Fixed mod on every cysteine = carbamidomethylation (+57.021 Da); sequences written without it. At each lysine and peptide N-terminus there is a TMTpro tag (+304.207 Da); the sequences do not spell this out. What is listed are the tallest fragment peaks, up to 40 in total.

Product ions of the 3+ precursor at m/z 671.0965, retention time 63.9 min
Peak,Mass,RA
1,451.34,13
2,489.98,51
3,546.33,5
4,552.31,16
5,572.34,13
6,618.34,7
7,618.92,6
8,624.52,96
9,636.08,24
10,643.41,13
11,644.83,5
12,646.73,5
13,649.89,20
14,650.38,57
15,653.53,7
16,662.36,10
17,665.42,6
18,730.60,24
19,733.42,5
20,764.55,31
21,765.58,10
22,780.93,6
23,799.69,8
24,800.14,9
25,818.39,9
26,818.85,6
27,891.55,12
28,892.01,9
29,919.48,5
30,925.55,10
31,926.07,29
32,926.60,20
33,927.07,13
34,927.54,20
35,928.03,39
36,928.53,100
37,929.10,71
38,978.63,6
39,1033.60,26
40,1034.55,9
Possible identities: {"AGLKPGDVITK": 0.99}
Chemical formula: C73[13C]21H162N16[15N]6O24
Calculated monoisotopic mass: 2010.2659 Da
Intensity explained: 37%
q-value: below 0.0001
Species: Streptomyces formicae
Residues the ladder does not order: G2-L3, P5-D7, V8-I9
Explained peaks: 451.34 is y1, 489.98 is b4^2, 546.33 is b3, 552.31 is y2, 624.52 is b7^2, 730.60 is b9^2, 733.42 is y8^2, 764.55 is y4, 765.58 is y4 iso1, 818.39 is y10^2, 919.48 is y6-NH3, 978.63 is b4, 1033.60 is y7, 1034.55 is y7 iso1

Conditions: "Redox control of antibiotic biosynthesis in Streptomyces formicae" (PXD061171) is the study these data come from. Species: Streptomyces formicae. Recorded for this sample: material: whole-cell biomass; medium: SFM agar; time: 5 days growth. Protease used: trypsin. The measurements used Orbitrap Eclipse as the mass spectrometer and CID for fragmentation. Fragment tolerance: 0.5 m/z.